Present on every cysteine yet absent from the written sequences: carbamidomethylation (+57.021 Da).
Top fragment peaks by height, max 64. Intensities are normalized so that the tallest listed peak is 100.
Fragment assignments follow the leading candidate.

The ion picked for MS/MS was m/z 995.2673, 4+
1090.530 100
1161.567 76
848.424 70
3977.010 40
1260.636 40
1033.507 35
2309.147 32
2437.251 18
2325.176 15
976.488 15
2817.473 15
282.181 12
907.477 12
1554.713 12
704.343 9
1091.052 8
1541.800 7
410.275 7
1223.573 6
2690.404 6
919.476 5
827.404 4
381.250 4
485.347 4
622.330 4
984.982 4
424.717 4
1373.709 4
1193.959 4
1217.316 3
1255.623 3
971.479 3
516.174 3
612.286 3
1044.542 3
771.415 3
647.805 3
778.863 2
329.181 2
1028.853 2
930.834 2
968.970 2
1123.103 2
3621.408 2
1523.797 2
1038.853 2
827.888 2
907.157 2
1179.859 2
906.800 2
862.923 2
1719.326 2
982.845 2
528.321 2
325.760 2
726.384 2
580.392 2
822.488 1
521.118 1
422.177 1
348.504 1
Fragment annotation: 622.330 (y6) | 848.424 (y8) | 424.717 (y8++) | 919.476 (y9) | 976.488 (y10) | 1033.507 (y11) | 1090.530 (y12) | 1161.567 (y13) | 1260.636 (y14) | 1373.709 (y15) | 1541.800 (y17) | 771.415 (y17++) | 971.479 (b9) | 1223.573 (b11) | 612.286 (b11++) | 647.805 (b12++) | 704.343 (b13++) | 1554.713 (b14) | 827.404 (b15++) | 862.923 (b16++) | 2309.147 (b21) | 2437.251 (b22) | 906.800 (b25+++) | 2817.473 (b26) | 1523.797 (y17-H2O) | 282.181 (PAI internal) | 381.250 (PAIV internal) | 410.275 (KPAI internal)
Best hit: VVDEADRSVHDALM[Oxidation]VAKDVLEKPAIVAGGGAPEAYAAAR
Confidence: fairly high, 90%
PTMs: oxidation on M14 | Molecular formula: C172H281N49O57S | Calculated mass: 3977.0317 Da | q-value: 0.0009 | Protein match: Archaeal thermosome (thsA, A0A060HVX6) | Measured neutral mass: 3977.040 Da

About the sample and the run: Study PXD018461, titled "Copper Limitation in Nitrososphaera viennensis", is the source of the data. The sample analysed here came from Nitrososphaera viennensis EN76. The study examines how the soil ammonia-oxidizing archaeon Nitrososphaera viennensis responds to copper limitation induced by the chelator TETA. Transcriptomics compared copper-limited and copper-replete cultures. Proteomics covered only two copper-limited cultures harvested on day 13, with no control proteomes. Conditions of this sample: strain: EN76; material: cells; treatment: copper limitation (TETA chelator); time: 13 days; extract: TRIzol protein extract. Peptides were produced with trypsin as the protease. Mass spectrometer used: Q Exactive Plus. Note that fragments of known charge are reported as if singly charged.